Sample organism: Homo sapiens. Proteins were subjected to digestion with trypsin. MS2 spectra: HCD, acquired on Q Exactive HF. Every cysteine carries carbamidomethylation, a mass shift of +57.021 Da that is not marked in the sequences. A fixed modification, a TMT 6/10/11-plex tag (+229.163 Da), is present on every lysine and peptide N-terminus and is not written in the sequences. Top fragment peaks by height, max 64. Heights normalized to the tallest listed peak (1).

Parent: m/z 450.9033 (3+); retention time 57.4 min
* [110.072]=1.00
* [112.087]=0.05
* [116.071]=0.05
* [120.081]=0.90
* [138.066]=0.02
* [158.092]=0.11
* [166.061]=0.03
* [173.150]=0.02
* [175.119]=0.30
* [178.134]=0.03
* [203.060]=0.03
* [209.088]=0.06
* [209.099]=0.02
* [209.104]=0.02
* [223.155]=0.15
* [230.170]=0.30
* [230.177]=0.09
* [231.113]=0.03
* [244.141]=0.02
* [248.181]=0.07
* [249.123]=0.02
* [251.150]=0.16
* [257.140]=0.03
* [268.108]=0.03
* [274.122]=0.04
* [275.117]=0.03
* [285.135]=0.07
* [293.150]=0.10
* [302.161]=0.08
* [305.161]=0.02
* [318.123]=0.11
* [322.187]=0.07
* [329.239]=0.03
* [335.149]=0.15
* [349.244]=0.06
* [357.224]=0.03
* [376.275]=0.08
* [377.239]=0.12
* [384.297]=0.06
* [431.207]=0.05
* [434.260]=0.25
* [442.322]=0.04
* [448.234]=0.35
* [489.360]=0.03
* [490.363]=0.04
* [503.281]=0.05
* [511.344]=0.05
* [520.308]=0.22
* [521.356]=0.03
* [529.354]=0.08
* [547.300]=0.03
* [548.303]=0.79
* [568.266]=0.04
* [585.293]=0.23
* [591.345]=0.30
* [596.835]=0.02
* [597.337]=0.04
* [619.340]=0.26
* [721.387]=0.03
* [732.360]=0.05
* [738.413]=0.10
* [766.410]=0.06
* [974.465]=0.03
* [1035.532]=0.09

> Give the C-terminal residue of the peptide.
R (arginine).

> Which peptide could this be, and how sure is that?
FGNAFHLCR
Estimated confidence: very high, 99%

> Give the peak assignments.
110.072 [immonium H], 112.087 [immonium R-NH3], 120.081 [immonium F], 158.092 [y1-NH3], 175.119 [y1], 223.155 [internal HL-CO], 230.170 [tag ion], 251.150 [internal HL], 257.140 [internal FH-CO], 274.122 [internal LC], 285.135 [internal FH], 293.150 [y4 2+], 318.123 [y2-NH3], 335.149 [y2], 349.244 [a1], 377.239 [b1], 431.207 [y3-NH3], 434.260 [b2], 448.234 [y3], 520.308 [a3], 548.303 [b3], 568.266 [y4-NH3], 585.293 [y4], 591.345 [a4], 619.340 [b4], 732.360 [y5], 738.413 [a5], 766.410 [b5], 974.465 [y8]

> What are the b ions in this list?
b1, b2, b3, b4 and b5.

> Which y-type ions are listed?
y1, y2, y3, y4, y5 and y8.